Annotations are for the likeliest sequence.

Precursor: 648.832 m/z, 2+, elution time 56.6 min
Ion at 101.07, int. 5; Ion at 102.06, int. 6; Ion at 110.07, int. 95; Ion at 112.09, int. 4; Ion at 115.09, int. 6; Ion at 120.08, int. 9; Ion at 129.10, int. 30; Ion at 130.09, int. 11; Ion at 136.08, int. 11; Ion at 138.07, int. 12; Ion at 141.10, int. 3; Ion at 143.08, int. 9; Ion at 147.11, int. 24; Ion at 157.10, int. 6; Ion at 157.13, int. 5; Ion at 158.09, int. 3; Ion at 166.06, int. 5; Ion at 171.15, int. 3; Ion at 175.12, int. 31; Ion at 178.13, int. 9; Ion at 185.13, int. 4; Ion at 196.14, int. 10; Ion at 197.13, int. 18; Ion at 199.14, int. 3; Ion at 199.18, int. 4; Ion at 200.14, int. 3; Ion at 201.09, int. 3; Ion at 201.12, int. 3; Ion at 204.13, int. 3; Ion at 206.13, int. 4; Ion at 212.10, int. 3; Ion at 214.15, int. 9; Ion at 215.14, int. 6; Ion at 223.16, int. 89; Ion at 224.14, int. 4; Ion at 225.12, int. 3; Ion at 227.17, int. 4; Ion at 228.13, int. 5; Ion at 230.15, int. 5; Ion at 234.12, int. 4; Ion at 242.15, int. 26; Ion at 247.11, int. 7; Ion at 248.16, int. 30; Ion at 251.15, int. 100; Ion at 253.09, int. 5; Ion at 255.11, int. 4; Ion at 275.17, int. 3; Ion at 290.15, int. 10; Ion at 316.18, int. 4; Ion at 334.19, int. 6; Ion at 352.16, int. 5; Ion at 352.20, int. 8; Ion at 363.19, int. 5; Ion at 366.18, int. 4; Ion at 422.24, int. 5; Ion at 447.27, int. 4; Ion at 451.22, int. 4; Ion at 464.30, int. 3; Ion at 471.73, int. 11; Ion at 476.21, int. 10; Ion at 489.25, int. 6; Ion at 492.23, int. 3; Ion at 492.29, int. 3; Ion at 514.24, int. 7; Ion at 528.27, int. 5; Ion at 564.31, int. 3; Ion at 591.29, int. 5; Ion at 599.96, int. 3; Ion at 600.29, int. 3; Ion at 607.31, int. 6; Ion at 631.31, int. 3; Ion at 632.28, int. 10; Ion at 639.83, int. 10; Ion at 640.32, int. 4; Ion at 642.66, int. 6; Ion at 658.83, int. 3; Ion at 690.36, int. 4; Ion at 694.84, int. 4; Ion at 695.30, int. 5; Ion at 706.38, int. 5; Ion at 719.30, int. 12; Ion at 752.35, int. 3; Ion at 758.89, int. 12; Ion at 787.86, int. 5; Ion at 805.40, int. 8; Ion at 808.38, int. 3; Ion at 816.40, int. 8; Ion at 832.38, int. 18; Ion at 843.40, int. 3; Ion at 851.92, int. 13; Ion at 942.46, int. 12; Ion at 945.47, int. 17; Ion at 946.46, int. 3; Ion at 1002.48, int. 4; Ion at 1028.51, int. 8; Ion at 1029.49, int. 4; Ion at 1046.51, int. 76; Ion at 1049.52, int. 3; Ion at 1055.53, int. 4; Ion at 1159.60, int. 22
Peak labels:
175.12 y1 +R
476.21 y4 +GED
719.30 y6 +NE
832.38 y7 +L
945.47 y8 +I
1046.51 y9 +T
1159.60 y10 +L
251.15 b2 +HL
158.09 y1-NH3
1028.51 y9-H2O
1029.49 y9-NH3
334.19 b3-H2O
447.27 b4-H2O
223.16 a2
639.83 precursor-H2O²⁺
640.32 precursor-NH3²⁺
197.13 internal LT-H2O
199.18 internal IL-CO
200.14 internal LN-CO
215.14 internal LT
227.17 internal IL
228.13 internal LN
102.06 E immonium
110.07 H immonium
112.09 R-NH3 immonium
Assignment: HLTILNEGEDR
Posterior probability: 0.99
Molecular formula: C54H89N17O20
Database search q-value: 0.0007
Protein match: F-box domain-containing protein (C14B1.3, Q17962)
Taxon: Caenorhabditis elegans
Residues whose order the peaks leave open: N6-E7, G8-D10

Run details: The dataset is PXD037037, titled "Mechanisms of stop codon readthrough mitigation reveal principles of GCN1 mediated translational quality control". Organisms in this study: Caenorhabditis elegans and Homo sapiens. Proteolytic enzyme: trypsin. Instrument = Q Exactive HF; fragmentation = HCD.